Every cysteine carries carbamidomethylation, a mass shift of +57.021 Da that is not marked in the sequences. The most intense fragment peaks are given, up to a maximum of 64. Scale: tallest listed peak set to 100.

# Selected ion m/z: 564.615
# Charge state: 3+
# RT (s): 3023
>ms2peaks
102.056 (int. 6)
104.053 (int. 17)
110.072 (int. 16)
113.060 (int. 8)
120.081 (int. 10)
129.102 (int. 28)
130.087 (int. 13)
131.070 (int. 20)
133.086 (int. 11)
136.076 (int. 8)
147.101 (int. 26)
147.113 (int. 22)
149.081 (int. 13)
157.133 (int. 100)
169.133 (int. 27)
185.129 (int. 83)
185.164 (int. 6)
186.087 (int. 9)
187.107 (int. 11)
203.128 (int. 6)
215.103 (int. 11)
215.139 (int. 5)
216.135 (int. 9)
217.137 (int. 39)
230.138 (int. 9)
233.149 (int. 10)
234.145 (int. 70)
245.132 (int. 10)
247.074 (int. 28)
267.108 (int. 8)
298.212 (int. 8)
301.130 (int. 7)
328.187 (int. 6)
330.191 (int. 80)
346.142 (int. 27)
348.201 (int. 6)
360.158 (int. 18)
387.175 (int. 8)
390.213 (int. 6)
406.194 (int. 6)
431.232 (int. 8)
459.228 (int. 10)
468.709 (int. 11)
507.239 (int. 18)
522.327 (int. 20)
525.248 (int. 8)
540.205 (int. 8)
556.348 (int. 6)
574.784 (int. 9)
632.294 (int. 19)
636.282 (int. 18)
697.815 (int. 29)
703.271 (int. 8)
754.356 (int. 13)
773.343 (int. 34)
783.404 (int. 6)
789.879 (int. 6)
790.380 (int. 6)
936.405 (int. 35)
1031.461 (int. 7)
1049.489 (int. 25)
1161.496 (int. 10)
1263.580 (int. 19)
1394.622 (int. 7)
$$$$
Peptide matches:
#1 LAIMDVLYHETGDSK, probability 0.99
Modified residues: none; Intensity explained: 72%; Bonds covered: 13 of 14; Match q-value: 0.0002
Ions assigned: 157.133 [a2], 185.129 [b2], 234.145 [y2], 217.137 [IM-CO internal], 936.405 [y8], 773.343 [y7], 697.815 [y12 2+], 129.102 [y1-H2O], 247.074 [MD internal], 346.142 [MDV internal], 1049.489 [y9], 147.113 [y1], 1263.580 [y11], 632.294 [y11 2+], 507.239 [y5], 360.158 [IMD internal], 636.282 [y6], 104.053 [imm. M], 110.072 [imm. H], 754.356 [y13 2+], 130.087 [y1-NH3], 215.103 [DV internal], 468.709 [y8 2+], 187.107 [DV-CO internal], 245.132 [IM internal], 459.228 [IMDV internal], 216.135 [y2-H2O], 574.784 [y10 2+], 136.076 [imm. Y], 525.248 [y9 2+], 267.108 [HE internal], 387.175 [y7 2+], 298.212 [b3], 301.130 [YH internal], 1394.622 [y12], 790.380 [y14 2+ isotope], 328.187 [DVL internal], 102.056 [imm. E], 406.194 [y4], 789.879 [y14 2+]

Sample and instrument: Protein cleavage by trypsin. Instrument used: Q Exactive HF. Fragmentation used: HCD.